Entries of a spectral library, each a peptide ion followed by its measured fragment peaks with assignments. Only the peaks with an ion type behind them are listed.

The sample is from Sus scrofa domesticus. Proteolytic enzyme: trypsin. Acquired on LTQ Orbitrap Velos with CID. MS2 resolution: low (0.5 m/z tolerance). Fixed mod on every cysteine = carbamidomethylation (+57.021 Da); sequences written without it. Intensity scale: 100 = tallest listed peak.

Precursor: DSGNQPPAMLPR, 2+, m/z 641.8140
242.09 2 b3-18
272.24 13 y2
374.26 8 b4
385.27 10 y3
391.23 7 y7^2
484.13 9 b5-18
485.19 19 b5-17
502.23 31 b5
516.44 5 y4
540.99 6 y10^2
587.38 2 y5
599.15 4 b6
684.45 13 y6
767.46 3 b8
781.55 100 y7
782.52 13 y7 13C
898.28 4 b9
909.56 10 y8
994.50 7 b10-17
1011.39 3 b10
Certainty: very high, 99%

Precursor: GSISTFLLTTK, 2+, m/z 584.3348
331.28 14 y3-18
345.29 15 b4
349.45 92 y3
446.35 23 b5
462.35 58 y4
688.42 15 b7-18
706.32 16 b7
722.60 44 y6
723.64 15 y6 13C
801.56 39 b8-18
805.61 16 y7-18
819.65 57 b8
823.69 40 y7
910.64 100 y8
911.54 43 y8 13C
Certainty: very high, 99%

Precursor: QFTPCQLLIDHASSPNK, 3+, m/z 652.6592
258.22 8 b2-18
360.30 8 b3-17
370.88 24 y7^2
527.50 73 y14^3
532.43 9 y5 or y10-18^2
585.27 8 y6-18
603.34 15 y6
742.19 18 y13^2
781.64 24 y14-18^2
790.63 100 y14^2
832.01 10 y15-18^2
841.17 56 y15^2
896.70 17 b16-18^2
968.65 8 y9
1081.68 12 y10
1198.67 13 b10-18
Certainty: very high, 99%